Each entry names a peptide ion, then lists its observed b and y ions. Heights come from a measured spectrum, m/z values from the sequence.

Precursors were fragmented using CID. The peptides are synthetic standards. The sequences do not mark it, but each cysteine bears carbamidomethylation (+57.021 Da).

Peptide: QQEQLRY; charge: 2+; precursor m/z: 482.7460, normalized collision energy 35
182.081;30.0 <y1>
257.124;4.0 <b2>
338.182;100.0 <y2>
354.687;5.0 <y5^2+>
386.167;6.0 <b3>
392.209;34.0 <b6^2+>
418.717;3.0 <y6^2+>
451.266;55.0 <y3>
514.226;1.0 <b4>
579.325;26.0 <y4>
627.310;2.0 <b5>
708.367;24.0 <y5>
783.411;9.0 <b6>

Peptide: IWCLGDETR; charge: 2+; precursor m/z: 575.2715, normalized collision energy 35
276.167;8.0 <y2>
300.171;29.0 <b2>
405.209;3.0 <y3>
425.690;1.0 <y7^2+>
518.729;19.0 <y8^2+>
520.236;2.0 <y4>
690.342;6.0 <y6>
745.334;1.0 <b6>
850.372;100.0 <y7>
874.376;2.0 <b7>
1036.452;3.0 <y8>

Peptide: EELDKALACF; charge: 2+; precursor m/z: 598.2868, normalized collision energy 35
259.092;7.5 <b2>
308.153;21.3 <b5^2+>
326.117;97.5 <y2>
372.177;3.8 <b3>
397.154;100.0 <y3>
435.732;17.5 <b8^2+>
469.244;22.5 <y8^2+>
487.203;2.5 <b4>
510.238;17.5 <y4>
515.747;36.3 <b9^2+>
581.275;21.3 <y5>
615.298;3.8 <b5>
686.336;5.0 <b6>
709.370;16.2 <y6>
799.420;46.2 <b7>
824.397;25.0 <y7>
870.457;35.0 <b8>
937.481;23.8 <y8>
1030.487;8.8 <b9>

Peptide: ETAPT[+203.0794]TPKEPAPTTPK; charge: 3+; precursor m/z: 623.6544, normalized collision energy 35
231.098;3.0 <b2>
272.160;2.0 <y5^2+>
302.135;2.0 <b3>
356.205;7.0 <y7^2+>
515.259;1.0 <b8^2+>
533.301;4.0 <y10^2+>
543.314;7.0 <y5>
579.780;1.0 <b9^2+>
583.824;11.0 <y11^2+>
614.351;10.0 <y6>
711.404;7.0 <y7>
712.351;2.0 <b12^2+>
735.888;8.0 <y12^2+>
784.414;100.0 <y13^2+>
819.933;69.0 <y14^2+>
840.446;1.0 <y8>
870.457;2.0 <y15^2+>

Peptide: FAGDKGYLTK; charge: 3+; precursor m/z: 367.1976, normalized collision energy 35
219.113;11.0 <b2>
355.216;5.0 <y6^2+>
412.729;1.0 <y7^2+>
441.240;100.0 <y8^2+>
477.240;31.0 <b9^2+>
581.329;2.0 <y5>

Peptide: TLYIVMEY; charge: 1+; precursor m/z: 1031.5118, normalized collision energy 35
378.202;7.2 <b3>
442.164;2.1 <y3>
491.286;12.4 <b4>
541.233;6.2 <y4>
590.355;36.1 <b5>
654.317;5.2 <y5>
721.395;30.9 <b6>
817.380;8.2 <y6>
850.438;100.0 <b7>

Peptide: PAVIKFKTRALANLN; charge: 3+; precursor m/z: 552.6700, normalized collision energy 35
169.097;1.0 <b2>
246.145;1.0 <y2>
268.166;2.0 <b3>
381.250;1.0 <b4>
509.345;18.0 <b5>
521.332;1.0 <b9^2+>
544.309;1.0 <y5>
613.393;4.0 <b11^2+>
638.380;2.0 <y11^2+>
648.911;2.0 <b12^2+>
694.922;3.0 <y12^2+>
705.933;25.0 <b13^2+>
744.456;8.0 <y13^2+>
762.475;100.0 <b14^2+>
771.447;5.0 <y7>
779.975;3.0 <y14^2+>

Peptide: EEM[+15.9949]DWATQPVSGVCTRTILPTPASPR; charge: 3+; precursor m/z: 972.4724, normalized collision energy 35
527.294;2.0 <y5>
655.383;1.0 <y12^2+>
707.234;3.0 <b5>
725.394;17.0 <y7>
735.398;11.0 <y13^2+>
778.271;4.0 <b6>
813.443;9.0 <y15^2+>
838.478;15.0 <y8>
856.959;17.0 <y16^2+>
879.319;4.0 <b7>
906.493;2.0 <y17^2+>
932.404;2.0 <b16^2+>
951.562;8.0 <y9>
955.020;100.0 <y18^2+>
1007.378;7.0 <b8>
1019.049;16.0 <y19^2+>
1039.469;5.0 <b18^2+>
1052.610;2.0 <y10>
1069.573;35.0 <y20^2+>
1096.012;9.0 <b19^2+>
1105.092;32.0 <y21^2+>
1198.131;5.0 <y22^2+>
1203.499;2.0 <b10>
1255.645;5.0 <y23^2+>
1279.107;2.0 <b23^2+>
1290.531;1.0 <b11>
1446.621;2.0 <b13>

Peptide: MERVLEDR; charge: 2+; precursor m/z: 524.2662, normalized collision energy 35
175.119;38.0 <y1>
261.090;2.0 <b2>
290.146;72.0 <y2>
394.225;37.0 <y6^2+>
417.191;9.0 <b3>
419.188;5.0 <y3>
458.746;4.0 <y7^2+>
516.260;30.0 <b4>
532.273;7.0 <y4>
629.344;12.0 <b5>
631.341;14.0 <y5>
758.387;100.0 <b6>
873.413;71.0 <b7>

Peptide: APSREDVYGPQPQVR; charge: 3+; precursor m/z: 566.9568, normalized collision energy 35
175.119;2.0 <y1>
250.153;6.0 <y4^2+>
274.187;2.0 <y2>
328.654;2.0 <b6^2+>
362.709;68.0 <y6^2+>
378.188;5.0 <b7^2+>
391.219;51.0 <y7^2+>
402.246;2.0 <y3>
412.230;1.0 <b4>
459.719;22.0 <b8^2+>
472.751;36.0 <y8^2+>
488.230;38.0 <b9^2+>
499.299;100.0 <y4>
522.285;3.0 <y9^2+>
536.757;2.0 <b10^2+>
541.273;1.0 <b5>
600.786;55.0 <b11^2+>
627.357;7.0 <y5>
649.312;1.0 <b12^2+>
656.300;4.0 <b6>
713.341;3.0 <b13^2+>
724.410;49.0 <y6>
755.368;30.0 <b7>
762.876;12.0 <b14^2+>
765.887;5.0 <y13^2+>
781.432;34.0 <y7>
814.413;2.0 <y14^2+>
918.432;41.0 <b8>
944.495;7.0 <y8>
975.453;40.0 <b9>
1200.564;4.0 <b11>

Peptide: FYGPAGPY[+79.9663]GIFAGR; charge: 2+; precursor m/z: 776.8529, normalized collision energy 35
232.140;1.0 <y2>
303.178;4.0 <y3>
311.139;1.0 <b2>
368.160;2.0 <b3>
432.194;1.0 <y7^2+>
450.246;14.0 <y4>
480.721;16.0 <y8^2+>
509.231;21.0 <y9^2+>
536.250;12.0 <b5>
544.750;5.0 <y10^2+>
563.330;3.0 <y5>
593.272;63.0 <b6>
620.352;39.0 <y6>
621.787;100.0 <y12^2+>
690.325;2.0 <b7>
703.319;11.0 <y13^2+>
863.381;2.0 <y7>
933.354;3.0 <b8>
960.434;34.0 <y8>
990.376;2.0 <b9>
1017.455;68.0 <y9>
1088.492;7.0 <y10>
1103.460;6.0 <b10>
1185.545;4.0 <y11>
1242.567;7.0 <y12>
1250.528;5.0 <b11>
1321.565;4.0 <b12>
1378.587;1.0 <b13>
1405.630;3.0 <y13>